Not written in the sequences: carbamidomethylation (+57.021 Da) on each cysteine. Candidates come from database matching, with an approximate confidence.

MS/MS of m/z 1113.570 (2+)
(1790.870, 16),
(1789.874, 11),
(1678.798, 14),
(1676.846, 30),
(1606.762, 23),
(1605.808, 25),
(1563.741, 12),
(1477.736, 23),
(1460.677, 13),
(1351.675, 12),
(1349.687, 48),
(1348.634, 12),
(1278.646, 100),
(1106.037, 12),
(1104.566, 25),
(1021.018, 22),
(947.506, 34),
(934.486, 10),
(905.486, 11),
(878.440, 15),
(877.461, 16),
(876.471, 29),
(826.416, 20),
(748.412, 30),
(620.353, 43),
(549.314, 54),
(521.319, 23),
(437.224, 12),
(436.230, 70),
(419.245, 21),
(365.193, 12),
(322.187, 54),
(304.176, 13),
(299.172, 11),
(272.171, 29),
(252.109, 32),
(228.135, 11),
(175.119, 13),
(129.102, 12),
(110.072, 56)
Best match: ALHNLAQQAPEFSATQVFPR at M+1 (high, 90%)
Theoretical neutral mass: 2224.1389 Da | Backbone bonds with an ion: 12 of 19 | Source protein: Tubulin-specific chaperone D (TBCD, Q9BTW9) | Position in protein: 586-605 | Species: Homo sapiens | Neutral mass: 2225.125 Da (M+1 peak) | Stretches of unproven order: A1-L2, P10-F12, S13-V17
Marked peaks:
(1790.870, 16) = b(17)-NH3+ isotope,
(1789.874, 11) = b(17)-NH3+,
(1678.798, 14) = unassigned,
(1676.846, 30) = y(15)+,
(1606.762, 23) = unassigned,
(1605.808, 25) = y(14)+,
(1563.741, 12) = unassigned,
(1477.736, 23) = y(13)+,
(1460.677, 13) = unassigned,
(1351.675, 12) = unassigned,
(1349.687, 48) = y(12)+,
(1348.634, 12) = unassigned,
(1278.646, 100) = y(11)+,
(1106.037, 12) = unassigned,
(1104.566, 25) = precursor-NH3++,
(1021.018, 22) = y(18)++,
(947.506, 34) = b(9)+,
(934.486, 10) = unassigned,
(905.486, 11) = y(8)+,
(878.440, 15) = unassigned,
(877.461, 16) = unassigned,
(876.471, 29) = b(8)+,
(826.416, 20) = unassigned,
(748.412, 30) = b(7)+,
(620.353, 43) = b(6)+,
(549.314, 54) = b(5)+,
(521.319, 23) = a(5)+,
(437.224, 12) = unassigned,
(436.230, 70) = b(4)+,
(419.245, 21) = y(3)+,
(365.193, 12) = int. LHN,
(322.187, 54) = b(3)+,
(304.176, 13) = b(3)-H2O+,
(299.172, 11) = int. NLA,
(272.171, 29) = y(2)+,
(252.109, 32) = int. HN,
(228.135, 11) = int. NL,
(175.119, 13) = y(1)+,
(129.102, 12) = unassigned,
(110.072, 56) = imm(H)

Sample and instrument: The analysed material came from Homo sapiens. Enzymatic digestion was performed using trypsin. The peptide ions were fragmented by HCD.